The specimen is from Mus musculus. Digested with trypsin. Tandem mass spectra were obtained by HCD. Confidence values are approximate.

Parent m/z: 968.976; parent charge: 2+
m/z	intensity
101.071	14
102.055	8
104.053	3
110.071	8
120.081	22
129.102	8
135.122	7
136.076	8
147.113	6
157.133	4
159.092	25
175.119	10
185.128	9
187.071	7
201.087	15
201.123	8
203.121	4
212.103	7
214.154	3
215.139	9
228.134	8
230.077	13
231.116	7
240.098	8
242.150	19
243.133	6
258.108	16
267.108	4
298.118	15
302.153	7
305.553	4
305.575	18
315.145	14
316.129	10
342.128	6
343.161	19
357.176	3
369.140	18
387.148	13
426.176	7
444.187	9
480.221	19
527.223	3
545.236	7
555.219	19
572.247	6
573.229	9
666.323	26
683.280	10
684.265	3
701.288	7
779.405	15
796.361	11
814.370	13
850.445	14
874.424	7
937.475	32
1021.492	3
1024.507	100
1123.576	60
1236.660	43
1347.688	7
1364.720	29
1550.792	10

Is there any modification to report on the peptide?
Negative.

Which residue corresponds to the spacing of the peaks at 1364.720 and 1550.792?
A difference of 186.072 is observed; it matches tryptophan (W), residue mass 186.079.

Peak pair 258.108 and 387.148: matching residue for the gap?
The difference is 129.040, which corresponds to glutamate (E), residue mass 129.043.

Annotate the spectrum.
imm(Q) at 101.071; a1 at 102.055; internal-AI-CO at 157.133; imm(W) at 159.092; y1 at 175.119; internal-AI at 185.128; b2 at 187.071; internal-AE at 201.087; internal-IS at 201.123; internal-QL-CO at 214.154; b3-H2O at 240.098; internal-QL at 242.150; b3 at 258.108; internal-EW-H2O at 298.118; internal-WQ at 315.145; internal-EW at 316.129; b4-H2O at 369.140; b4 at 387.148; internal-EWQ-H2O at 426.176; internal-EWQ at 444.187; y4 at 480.221; a5 at 545.236; b5-H2O at 555.219; b5 at 573.229; y6 at 666.323; b6-H2O at 683.280; b6-NH3 at 684.265; b6 at 701.288; y7 at 779.405; b7-H2O at 796.361; b7 at 814.370; y8 at 850.445; y9 at 937.475; y10 at 1024.507; y11 at 1123.576; y12 at 1236.660; y13-NH3 at 1347.688; y13 at 1364.720; y14 at 1550.792

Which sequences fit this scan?
EGAEWQLVSSAISVTTCR, 0.99